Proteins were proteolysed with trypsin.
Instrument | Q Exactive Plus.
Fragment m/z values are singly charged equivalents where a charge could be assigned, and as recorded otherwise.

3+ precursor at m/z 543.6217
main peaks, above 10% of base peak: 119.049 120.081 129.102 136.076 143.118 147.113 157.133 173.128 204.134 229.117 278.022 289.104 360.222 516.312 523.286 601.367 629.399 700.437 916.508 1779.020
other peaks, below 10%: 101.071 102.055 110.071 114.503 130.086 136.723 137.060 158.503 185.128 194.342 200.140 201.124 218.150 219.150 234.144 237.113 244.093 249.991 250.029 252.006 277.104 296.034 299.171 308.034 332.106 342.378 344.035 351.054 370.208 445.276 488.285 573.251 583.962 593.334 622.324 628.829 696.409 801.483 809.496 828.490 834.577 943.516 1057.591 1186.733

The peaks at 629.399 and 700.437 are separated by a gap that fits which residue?
The match is alanine (A): gap 71.038, residue mass 71.037.

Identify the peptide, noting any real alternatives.
ISDEQLDQAIANIAK, probability 99%

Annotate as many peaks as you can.
Imm-Q	101.07
Imm-E	102.06
y_1-H2O	129.10
y_1-NH3	130.09
y_1	147.11
a_2	173.13
y_2-H2O	200.14
b_2	201.12
y_2	218.15
internal IAN	299.17
internal SDE	332.11
internal AIAN	370.21
y_4	445.28
y_5	516.31
b_5	573.25
y_6	629.40
y_7	700.44
y_8	828.49
y_9	943.52

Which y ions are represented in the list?
y1, y2, y4, y5, y6, y7, y8 and y9.

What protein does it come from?
Chaperone SurA (surA, P0ABZ8), residues 91 to 105.

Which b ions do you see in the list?
b2 and b5.

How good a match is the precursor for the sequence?
+1.0 ppm, based on a calculated m/z of 543.6212.